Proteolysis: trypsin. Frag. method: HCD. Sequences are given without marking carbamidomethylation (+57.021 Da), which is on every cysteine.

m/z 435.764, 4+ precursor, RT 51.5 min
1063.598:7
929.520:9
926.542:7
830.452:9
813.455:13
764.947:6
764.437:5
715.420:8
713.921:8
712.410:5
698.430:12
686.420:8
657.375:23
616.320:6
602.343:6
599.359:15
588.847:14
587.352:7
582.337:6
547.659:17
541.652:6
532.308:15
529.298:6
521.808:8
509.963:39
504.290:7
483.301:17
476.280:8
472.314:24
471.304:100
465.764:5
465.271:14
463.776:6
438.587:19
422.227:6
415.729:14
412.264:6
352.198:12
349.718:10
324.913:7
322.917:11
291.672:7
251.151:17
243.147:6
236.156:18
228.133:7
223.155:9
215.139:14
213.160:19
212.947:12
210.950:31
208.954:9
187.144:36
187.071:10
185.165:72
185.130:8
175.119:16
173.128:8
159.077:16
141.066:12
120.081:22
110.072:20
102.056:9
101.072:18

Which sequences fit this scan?
#1 VLTLHIHLDVQPAKR | very strong

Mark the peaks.
471.304 -> y4, 185.165 -> a2, 509.963 -> y13+++, 187.144 -> internal LT-CO, 657.375 -> y11++, 110.072 -> H immonium, 213.160 -> b2, 438.587 -> y11+++, 101.072 -> Q immonium, 236.156 -> y4++, 547.659 -> y14+++, 251.151 -> internal LH, 175.119 -> y1, 532.308 -> y9++, 599.359 -> y5, 588.847 -> y10++, 215.139 -> internal LT, 813.455 -> y7, 352.198 -> internal TLH, 698.430 -> y6, 349.718 -> y6++, 223.155 -> internal LH-CO, 476.280 -> y12+++, 713.921 -> y12++, 521.808 -> b9++, 926.542 -> y8, 1063.598 -> y9, 291.672 -> y5-NH3++, 228.133 -> internal VQ, 463.776 -> y8++, 582.337 -> y5-NH3, 764.437 -> y13++

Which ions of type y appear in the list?
y1, y4, y5, y6, y7, y8, y9, y10, y11, y12, y13 and y14.

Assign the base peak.
The signal at m/z 471.304 is annotated y4: the last 4 residues (PAKR), charge 1+.